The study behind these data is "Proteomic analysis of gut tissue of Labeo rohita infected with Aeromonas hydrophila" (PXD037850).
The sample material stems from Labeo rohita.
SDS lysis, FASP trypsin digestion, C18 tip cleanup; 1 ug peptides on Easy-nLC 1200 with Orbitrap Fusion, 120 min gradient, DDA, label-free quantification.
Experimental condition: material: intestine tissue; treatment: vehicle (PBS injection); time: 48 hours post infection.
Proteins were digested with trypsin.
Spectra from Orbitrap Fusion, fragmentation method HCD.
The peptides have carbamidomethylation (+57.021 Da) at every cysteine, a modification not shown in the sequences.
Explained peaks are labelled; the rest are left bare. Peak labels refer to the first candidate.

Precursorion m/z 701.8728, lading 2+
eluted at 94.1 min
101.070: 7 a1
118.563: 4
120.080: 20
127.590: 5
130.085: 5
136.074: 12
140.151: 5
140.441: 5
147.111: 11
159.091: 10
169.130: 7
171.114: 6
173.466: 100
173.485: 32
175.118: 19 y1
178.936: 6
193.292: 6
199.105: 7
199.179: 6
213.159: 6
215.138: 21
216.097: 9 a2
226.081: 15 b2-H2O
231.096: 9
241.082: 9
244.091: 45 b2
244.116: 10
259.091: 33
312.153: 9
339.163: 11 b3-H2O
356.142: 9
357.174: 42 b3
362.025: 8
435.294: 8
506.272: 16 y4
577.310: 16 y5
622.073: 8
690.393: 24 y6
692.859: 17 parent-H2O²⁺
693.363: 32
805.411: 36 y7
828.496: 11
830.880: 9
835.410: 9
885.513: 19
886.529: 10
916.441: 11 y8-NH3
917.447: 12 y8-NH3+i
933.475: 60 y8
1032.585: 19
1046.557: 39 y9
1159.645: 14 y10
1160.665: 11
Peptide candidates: {"QDIIQDLATMVR": "almost certain, 99%"}
Modified residues: none
Elemental formula: C59H103N17O20S
Calculated monoisotopic mass: 1401.7286 Da
Precursor error: +1.7 ppm
Bond coverage: 8 of 11
Precursor neutral mass: 1401.731 Da
Order not shown by the fragments: Q1-D2, T9-V11